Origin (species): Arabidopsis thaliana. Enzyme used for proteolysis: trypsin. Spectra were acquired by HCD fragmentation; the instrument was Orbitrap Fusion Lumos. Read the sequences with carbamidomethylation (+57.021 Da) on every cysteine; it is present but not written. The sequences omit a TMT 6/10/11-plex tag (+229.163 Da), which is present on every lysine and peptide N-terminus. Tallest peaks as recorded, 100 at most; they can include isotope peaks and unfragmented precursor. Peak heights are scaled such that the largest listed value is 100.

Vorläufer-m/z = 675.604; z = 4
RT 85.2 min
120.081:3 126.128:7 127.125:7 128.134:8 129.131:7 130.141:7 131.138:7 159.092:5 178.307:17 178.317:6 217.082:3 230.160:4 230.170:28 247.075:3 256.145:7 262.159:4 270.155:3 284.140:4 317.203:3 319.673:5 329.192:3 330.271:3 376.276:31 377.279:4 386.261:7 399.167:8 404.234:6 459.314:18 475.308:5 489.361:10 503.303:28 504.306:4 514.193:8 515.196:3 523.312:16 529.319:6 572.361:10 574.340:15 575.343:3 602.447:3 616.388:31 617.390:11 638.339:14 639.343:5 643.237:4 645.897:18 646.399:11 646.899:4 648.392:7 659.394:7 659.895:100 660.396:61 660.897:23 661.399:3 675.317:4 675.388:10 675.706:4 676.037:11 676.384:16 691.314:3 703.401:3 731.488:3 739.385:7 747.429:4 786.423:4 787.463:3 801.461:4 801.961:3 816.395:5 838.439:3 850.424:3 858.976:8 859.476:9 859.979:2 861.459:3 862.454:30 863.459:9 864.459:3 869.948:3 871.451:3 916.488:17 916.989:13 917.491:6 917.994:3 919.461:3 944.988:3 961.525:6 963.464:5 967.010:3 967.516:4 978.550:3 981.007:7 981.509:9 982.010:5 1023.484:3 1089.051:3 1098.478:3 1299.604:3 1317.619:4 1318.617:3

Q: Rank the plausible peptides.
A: SSVLMDVKPWDDETDM[Oxidation]K - 99%

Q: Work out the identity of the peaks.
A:
y1: 376.276
y2: 523.312
y2 2+: 262.159
y3: 638.339
y3 2+: 319.673
y4: 739.385
y7: 1098.478
y9 2+: 691.314
y10 2+: 869.948
b1: 317.203
b2: 404.234
b3: 503.303
b4: 616.388
b5: 747.429
b6: 862.454
b7: 961.525
b8 2+: 659.895
b10 2+: 801.461
b11 2+: 858.976
b12 2+: 916.488
b13 2+: 981.007
b15 2+: 1089.051
y2-CH4SO: 459.314
y2-CH4SO 2+: 230.160
y3-CH4SO: 574.340
y4-CH4SO: 675.388
y5-H2O: 850.424
y6-CH4SO: 919.461
y9-CH4SO: 1317.619
a3: 475.308
internal TD: 217.082
internal MD: 247.075
internal PW-CO: 256.145
internal PW: 284.140
internal PWD: 399.167
internal PWDD: 514.193
internal DVK: 572.361
internal PWDDE: 643.237
internal MDVK: 703.401
W immonium: 159.092
intact tag: 230.170
reporter ion: 126.128
reporter ion: 127.125
reporter ion: 128.134
reporter ion: 129.131
reporter ion: 130.141
reporter ion: 131.138
y1 13C: 377.279
b3 13C: 504.306
internal PWDD 13C: 515.196
y3-CH4SO 13C: 575.343
b4 13C: 617.390
y3 13C: 639.343
b8 2+ 13C: 660.396
b8 2+ 13C2: 660.897
b8 2+ 13C3: 661.399
b10 2+ 13C: 801.961
b11 2+ 13C: 859.476
b11 2+ 13C2: 859.979
b6 13C: 863.459
b6 13C2: 864.459
b12 2+ 13C: 916.989
b12 2+ 13C2: 917.491
b12 2+ 13C3: 917.994
b13 2+ 13C: 981.509
b13 2+ 13C2: 982.010
y9-CH4SO 13C: 1318.617
Probable second peptide in the scan: DLQDDFM[Oxidation]GGAEIIK, charge 3, m/z 676.03; its peaks: y2 489.361, y3 602.447, y4 731.488, b5 816.395, b6 963.464